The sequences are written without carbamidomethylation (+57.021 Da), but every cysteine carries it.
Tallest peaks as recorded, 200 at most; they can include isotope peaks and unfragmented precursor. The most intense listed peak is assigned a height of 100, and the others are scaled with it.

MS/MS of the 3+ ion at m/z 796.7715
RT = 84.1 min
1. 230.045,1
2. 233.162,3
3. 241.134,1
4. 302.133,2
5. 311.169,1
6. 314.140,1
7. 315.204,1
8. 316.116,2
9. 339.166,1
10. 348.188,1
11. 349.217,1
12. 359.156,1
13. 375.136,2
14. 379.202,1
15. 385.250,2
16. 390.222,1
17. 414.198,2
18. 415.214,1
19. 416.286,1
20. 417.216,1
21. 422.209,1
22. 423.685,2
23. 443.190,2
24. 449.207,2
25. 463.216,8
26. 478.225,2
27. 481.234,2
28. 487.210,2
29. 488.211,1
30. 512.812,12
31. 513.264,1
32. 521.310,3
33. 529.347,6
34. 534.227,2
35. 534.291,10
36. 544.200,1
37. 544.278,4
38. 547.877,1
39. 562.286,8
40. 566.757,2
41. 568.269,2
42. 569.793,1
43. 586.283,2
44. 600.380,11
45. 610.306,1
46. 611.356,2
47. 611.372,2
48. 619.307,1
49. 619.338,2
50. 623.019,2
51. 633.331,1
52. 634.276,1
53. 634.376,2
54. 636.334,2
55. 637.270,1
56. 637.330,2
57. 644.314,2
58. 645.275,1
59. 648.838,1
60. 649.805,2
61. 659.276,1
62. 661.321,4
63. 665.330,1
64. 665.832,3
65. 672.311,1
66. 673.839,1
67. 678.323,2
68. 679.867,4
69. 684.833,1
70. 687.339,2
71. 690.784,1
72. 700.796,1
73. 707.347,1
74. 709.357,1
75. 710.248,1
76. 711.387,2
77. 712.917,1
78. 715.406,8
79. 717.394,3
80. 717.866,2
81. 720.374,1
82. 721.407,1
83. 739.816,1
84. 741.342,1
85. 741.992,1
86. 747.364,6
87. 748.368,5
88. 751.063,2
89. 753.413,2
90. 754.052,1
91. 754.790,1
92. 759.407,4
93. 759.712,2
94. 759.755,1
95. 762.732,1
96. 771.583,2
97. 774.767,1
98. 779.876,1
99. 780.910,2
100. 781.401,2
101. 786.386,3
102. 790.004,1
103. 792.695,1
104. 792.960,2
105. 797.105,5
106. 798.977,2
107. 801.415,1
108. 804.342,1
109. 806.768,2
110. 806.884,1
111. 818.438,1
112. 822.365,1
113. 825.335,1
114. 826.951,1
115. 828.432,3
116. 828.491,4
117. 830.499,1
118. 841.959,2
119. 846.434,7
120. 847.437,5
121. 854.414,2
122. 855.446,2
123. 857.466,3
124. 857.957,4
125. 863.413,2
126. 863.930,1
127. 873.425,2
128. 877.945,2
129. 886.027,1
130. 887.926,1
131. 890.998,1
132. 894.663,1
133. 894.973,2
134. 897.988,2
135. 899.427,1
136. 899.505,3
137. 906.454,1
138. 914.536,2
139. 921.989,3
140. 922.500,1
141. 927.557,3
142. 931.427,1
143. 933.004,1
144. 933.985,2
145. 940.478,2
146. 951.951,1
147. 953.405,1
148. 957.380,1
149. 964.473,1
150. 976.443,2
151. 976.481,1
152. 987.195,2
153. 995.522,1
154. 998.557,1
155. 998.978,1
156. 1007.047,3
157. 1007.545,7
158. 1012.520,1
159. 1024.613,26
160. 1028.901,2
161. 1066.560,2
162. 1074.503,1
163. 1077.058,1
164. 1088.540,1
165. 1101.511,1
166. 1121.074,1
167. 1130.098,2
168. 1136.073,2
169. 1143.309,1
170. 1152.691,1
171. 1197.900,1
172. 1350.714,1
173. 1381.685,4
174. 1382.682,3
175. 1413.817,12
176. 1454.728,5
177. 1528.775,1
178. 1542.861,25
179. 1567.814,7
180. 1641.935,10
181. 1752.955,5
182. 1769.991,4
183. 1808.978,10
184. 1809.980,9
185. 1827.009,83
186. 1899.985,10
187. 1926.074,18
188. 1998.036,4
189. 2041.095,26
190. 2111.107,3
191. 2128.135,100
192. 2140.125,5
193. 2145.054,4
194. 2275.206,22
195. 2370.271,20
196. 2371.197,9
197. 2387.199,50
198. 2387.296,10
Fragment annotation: 529.347 y5+, 600.380 y6+ +A, 715.406 y7+ +D, 828.491 y8+ +L, 927.557 y9+ +V, 1024.613 y10+ +P, 512.812 y10++, 1152.691 y11+ +K, 1413.817 y13+ +FN, 1542.861 y14+ +E, 1641.935 y15+ +V, 1769.991 y16+ +Q, 1827.009 y17+ +G, 1926.074 y18+ +V, 2041.095 y19+ +D, 2128.135 y20+ +S, 2275.206 y21+ +F, 348.188 b3+ +LFS, 463.216 b4+ +D, 562.286 b5+ +V, 619.307 b6+ +G, 747.364 b7+ +Q, 846.434 b8+ +V, 780.910 b14++, 894.973 b16++ +LD, 1752.955 y16-NH3+, 1808.978 y17-H2O+, 2111.107 y20-NH3+, 544.278 b5-H2O+, 828.432 b8-H2O+, 673.839 b12-H2O++, 233.162 a2+, 534.291 a5+, 818.438 a8+, 302.133 int SDV, 359.156 int SDVG, 414.198 int GQVE, 748.368 b7+ isotope, 847.437 b8+ isotope, 1809.980 y17-H2O+ isotope
Top candidate: LFSDVGQVEFNKPVLDAAAVLR (confidence 99%)
Matched intensity: 55% | Bond coverage: 16 of 21 | Measured neutral mass: 2387.293 Da

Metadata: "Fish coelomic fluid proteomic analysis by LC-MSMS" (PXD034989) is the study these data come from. Protease used: trypsin. Measured on timsTOF Pro.